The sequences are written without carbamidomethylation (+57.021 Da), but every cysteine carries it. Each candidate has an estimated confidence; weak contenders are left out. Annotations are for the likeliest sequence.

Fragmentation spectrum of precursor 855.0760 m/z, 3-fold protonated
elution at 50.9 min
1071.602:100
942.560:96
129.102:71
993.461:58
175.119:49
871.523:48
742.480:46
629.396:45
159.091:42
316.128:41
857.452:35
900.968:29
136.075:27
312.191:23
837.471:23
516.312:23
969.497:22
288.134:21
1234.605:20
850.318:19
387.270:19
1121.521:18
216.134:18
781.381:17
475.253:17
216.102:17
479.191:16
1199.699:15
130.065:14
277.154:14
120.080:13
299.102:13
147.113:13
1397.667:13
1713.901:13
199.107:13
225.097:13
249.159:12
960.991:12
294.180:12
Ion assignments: y1+ +R (175.12) | y3+ +VL (387.27) | y4+ +E (516.31) | y5+ +L (629.40) | y6+ +I (742.48) | y7+ +E (871.52) | y8+ +A (942.56) | y9+ +E (1071.60) | y10+ +K (1199.70) | y15+ (1713.90) | y15++ (857.45) | y16++ +S (900.97) | y17++ +H (969.50) | b2+ +WE (316.13) | b3+ +Y (479.19) | b6+ +M(ox)HS (850.32) | y17-NH3++ (960.99) | a2+ (288.13) | SK internal (216.13) | HS internal (225.10) | Imm-Y (136.08) | Imm-W (159.09)
Peptide: WEYM(ox)HSPSENSKEAEILEVLR
Certainty: confident
Mods: oxidation on M4
Calculated mass: 2562.2061 Da
Error: +0.0 ppm
Cleavages seen: 14 of 20
Protein match: Oxygen-dependent coproporphyrinogen-III oxidase, mitochondrial (CPOX, P36551)
Position in protein: 427-447
Taxon: Homo sapiens
Measured neutral mass: 2562.206 Da

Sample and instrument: Source species: Homo sapiens. Protease for the digest: trypsin. The method of fragmentation was HCD.